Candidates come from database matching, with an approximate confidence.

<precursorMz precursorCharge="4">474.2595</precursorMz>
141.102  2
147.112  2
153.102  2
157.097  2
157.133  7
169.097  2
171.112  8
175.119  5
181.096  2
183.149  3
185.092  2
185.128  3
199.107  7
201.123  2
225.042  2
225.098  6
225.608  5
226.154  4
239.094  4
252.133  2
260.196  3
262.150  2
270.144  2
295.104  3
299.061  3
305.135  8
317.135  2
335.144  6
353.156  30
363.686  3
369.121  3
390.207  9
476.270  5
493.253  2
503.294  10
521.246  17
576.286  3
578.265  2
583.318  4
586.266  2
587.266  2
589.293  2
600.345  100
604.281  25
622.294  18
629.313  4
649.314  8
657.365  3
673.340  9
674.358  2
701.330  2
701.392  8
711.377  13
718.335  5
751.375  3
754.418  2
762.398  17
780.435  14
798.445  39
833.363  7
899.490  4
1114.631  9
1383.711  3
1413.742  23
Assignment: SPAPKPSDLRPGDVSSKR (uncertain)
Neutral mass: 1893.009 Da
Matched peaks:
  157.10 a2
  175.12 y1
  185.09 b2
  674.36 y6-NH3
  1114.63 y10
  1413.74 y13

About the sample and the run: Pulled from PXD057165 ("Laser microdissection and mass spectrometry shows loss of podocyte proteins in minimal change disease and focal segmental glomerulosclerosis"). The specimen is from Homo sapiens. FFPE kidney sections on PEN slides, deparaffinized; glomeruli laser-microdissected; proteins extracted by heating at 98°C in Tris/zwittergent, reduced with TCEP, alkylated with iodoacetamide, digested with trypsin/LysC; label-free LC-MS/MS on Q Exactive. Sample details: material: kidney glomeruli (laser-microdissected, FFPE biopsy); clinical group: membranous nephropathy. Cleavage enzyme: trypsin. The instrument in this experiment was Q Exactive.